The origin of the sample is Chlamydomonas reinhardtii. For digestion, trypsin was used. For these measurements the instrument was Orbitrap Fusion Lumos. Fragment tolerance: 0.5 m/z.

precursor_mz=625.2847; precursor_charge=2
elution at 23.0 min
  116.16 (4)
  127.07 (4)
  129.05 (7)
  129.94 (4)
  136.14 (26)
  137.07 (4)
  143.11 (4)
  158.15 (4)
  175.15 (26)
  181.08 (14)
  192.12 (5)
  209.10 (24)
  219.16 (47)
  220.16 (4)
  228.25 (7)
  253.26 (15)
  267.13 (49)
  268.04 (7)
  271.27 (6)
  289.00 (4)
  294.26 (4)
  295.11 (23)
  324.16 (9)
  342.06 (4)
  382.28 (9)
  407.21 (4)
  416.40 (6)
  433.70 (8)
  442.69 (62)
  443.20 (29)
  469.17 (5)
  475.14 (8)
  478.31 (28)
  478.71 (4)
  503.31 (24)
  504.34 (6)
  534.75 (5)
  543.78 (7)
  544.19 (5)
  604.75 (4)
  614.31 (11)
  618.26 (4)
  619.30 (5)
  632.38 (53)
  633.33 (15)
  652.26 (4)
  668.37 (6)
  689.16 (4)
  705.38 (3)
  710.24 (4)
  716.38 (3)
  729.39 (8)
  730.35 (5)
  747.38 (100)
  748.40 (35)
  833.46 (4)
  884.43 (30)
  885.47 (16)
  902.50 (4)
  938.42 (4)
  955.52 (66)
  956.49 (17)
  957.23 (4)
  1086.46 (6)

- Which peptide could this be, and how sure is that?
  YMAHDESGALR
Confidence: almost certain
Other possibilities: none

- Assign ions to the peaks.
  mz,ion
158.15,y1-NH3
175.15,y1
267.13,a2
271.27,y2-NH3
295.11,b2
416.40,y4
433.70,y8-H2O++
442.69,y8++
475.14,a4
478.31,y9++
503.31,y5 or b4
543.78,y10++
614.31,y6-H2O
618.26,b5
632.38,y6
633.33,y6 iso1
747.38,y7
748.40,y7 iso1
884.43,y8
885.47,y8 iso1
938.42,y9-NH3
955.52,y9
956.49,y9 iso1
1086.46,y10